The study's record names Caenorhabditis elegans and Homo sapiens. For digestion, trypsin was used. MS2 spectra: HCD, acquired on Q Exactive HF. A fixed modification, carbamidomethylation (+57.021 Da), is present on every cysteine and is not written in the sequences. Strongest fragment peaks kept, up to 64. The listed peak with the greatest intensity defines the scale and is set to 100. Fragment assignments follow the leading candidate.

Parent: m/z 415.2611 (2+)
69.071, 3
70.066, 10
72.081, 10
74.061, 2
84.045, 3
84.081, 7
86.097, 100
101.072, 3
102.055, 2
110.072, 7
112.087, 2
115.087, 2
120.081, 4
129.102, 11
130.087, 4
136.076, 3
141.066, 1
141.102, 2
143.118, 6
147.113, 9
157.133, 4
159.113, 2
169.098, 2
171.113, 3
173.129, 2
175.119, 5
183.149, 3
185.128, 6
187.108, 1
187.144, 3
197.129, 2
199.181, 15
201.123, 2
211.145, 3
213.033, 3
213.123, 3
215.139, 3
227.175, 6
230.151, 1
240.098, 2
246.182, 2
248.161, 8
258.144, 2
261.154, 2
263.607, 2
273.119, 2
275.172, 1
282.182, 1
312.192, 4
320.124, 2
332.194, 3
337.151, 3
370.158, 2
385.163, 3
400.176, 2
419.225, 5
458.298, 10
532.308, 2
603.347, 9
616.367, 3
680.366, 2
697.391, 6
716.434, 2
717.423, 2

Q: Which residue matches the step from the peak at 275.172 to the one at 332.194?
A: Taking the difference yields 57.022, in agreement with glycine (G), residue mass 57.021.

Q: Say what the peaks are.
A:
| m/z | ion |
|---|---|
| 84.05 | Imm-Q-NH3 |
| 84.08 | Imm-K-NH3 |
| 86.10 | Imm-L/I |
| 101.07 | Imm-Q |
| 129.10 | y(1)-H2O |
| 130.09 | y(1)-NH3 |
| 147.11 | y(1) |
| 157.13 | int(LA-CO) |
| 173.13 | int(LS-CO) |
| 185.13 | int(LA) |
| 199.18 | a(2) |
| 201.12 | int(LS) |
| 227.18 | b(2) |
| 258.14 | y(2)-NH3 |
| 273.12 | int(SGQ) |
| 275.17 | y(2) |
| 332.19 | y(3) |
| 419.23 | y(4) |
| 532.31 | y(5) |
| 603.35 | y(6) |
| 716.43 | y(7) |

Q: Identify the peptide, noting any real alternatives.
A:
- LLALSGQK	0.99

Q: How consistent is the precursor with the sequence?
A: Theoretical m/z = 415.2607, thus error = +0.9 ppm.

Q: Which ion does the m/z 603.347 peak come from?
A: The ion y(6) gives the peak at m/z 603.347; it corresponds to the last 6 residues (ALSGQK), charge 1+.

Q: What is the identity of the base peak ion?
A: Assignment for m/z 86.097: Imm-L/I, i.e. the immonium ion of leucine or isoleucine.